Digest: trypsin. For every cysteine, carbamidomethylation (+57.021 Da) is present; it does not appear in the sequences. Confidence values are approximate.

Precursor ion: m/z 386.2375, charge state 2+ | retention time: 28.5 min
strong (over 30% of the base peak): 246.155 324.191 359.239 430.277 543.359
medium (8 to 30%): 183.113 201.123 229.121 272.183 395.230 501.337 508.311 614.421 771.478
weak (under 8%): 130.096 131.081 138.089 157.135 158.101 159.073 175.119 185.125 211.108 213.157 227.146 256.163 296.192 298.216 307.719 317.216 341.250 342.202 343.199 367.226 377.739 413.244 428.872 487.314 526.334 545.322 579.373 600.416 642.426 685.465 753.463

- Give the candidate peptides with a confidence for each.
  EVLALAR (confident, 99%)

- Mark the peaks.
  y1 at 175.119, y2 at 246.155, y3 at 359.239, y4 at 430.277, y5 at 543.359, y5²⁺ at 272.183, y6 at 642.426, b2 at 229.121, b3 at 342.202, b4 at 413.244, b2-H2O at 211.108, b3-H2O at 324.191, b4-H2O at 395.230, b5-H2O at 508.311, a2 at 201.123, parent at 771.478, int. LA-CO at 157.135, int. LA at 185.125, int. VL at 213.157, int. ALA at 256.163, int. LAL at 298.216

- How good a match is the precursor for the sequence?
  The calculated m/z is 386.2398, so the error is -5.9 ppm.

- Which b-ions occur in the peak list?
  b2, b3 and b4.